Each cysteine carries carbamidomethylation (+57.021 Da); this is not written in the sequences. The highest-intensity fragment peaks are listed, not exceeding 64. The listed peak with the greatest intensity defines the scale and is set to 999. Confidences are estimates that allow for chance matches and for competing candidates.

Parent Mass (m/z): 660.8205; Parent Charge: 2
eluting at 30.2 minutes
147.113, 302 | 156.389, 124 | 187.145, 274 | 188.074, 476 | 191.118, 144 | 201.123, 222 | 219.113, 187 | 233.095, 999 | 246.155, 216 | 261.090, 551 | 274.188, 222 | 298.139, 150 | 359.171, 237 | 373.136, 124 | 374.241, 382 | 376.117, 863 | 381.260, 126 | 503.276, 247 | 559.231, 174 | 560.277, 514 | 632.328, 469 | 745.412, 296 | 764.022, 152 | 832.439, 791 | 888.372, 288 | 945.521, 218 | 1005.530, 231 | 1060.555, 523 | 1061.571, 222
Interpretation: MEDLSIEENLK
Estimated confidence: 0.99
Lower-ranked matches: nothing close
Calculated mass: 1319.6279 Da | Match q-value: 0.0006 | Observed mass: 1319.626 Da
Peak identities:
147.11 y1
201.12 int. LS
233.10 a2
261.09 b2
373.14 int. EEN
374.24 y3
376.12 b3
503.28 y4
632.33 y5
745.41 y6
832.44 y7
945.52 y8
1060.56 y9

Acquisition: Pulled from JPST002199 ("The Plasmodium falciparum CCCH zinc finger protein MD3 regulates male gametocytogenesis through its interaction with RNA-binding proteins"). Recorded for this sample: organism: Plasmodium falciparum. The proteins underwent trypsin digestion. Fragmented by HCD.